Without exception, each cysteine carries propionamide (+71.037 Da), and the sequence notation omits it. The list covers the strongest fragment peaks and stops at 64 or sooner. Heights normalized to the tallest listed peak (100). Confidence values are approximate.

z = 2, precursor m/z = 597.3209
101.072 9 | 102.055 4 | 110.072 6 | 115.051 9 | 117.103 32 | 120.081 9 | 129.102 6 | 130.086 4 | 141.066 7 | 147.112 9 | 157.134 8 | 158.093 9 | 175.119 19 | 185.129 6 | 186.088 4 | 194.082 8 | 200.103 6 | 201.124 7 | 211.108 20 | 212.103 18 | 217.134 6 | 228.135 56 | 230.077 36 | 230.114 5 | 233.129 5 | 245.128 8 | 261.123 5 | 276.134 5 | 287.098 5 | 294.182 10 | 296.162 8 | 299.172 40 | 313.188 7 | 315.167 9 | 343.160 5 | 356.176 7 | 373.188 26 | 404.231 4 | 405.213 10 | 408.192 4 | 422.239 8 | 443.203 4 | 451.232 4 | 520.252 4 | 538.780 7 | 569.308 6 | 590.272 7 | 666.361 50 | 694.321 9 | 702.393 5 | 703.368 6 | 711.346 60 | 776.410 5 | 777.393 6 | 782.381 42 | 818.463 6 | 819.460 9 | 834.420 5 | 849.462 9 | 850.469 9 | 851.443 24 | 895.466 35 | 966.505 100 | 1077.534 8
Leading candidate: VQALAPYFER
Match probability: 99%
Formula: C56H84N14O15
Theoretical neutral mass: 1192.6241 Da
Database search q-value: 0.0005
Order not fixed by the main ion series: V1-Q2, P6-Y7, F8-E9
Explained peaks: {"966.505": "y8", "711.346": "y5", "228.135": "b2", "782.381": "y6", "299.172": "b3", "895.466": "y7", "211.108": "b2-NH3", "175.119": "y1", "101.072": "immonium Q", "694.321": "y5-NH3", "120.081": "immonium F", "158.093": "y1-NH3", "157.134": "int. AL-CO", "1077.534": "y9-NH3", "356.176": "y5 2+", "313.188": "int. QAL", "538.780": "y9-H2O 2+", "200.103": "int. QA", "185.129": "int. AL", "261.123": "int. PY", "233.129": "int. PY-CO", "408.192": "int. PYF", "451.232": "y3", "102.055": "immonium E"}

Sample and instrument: Proteolysis was carried out with trypsin. Analysis was carried out on Q Exactive.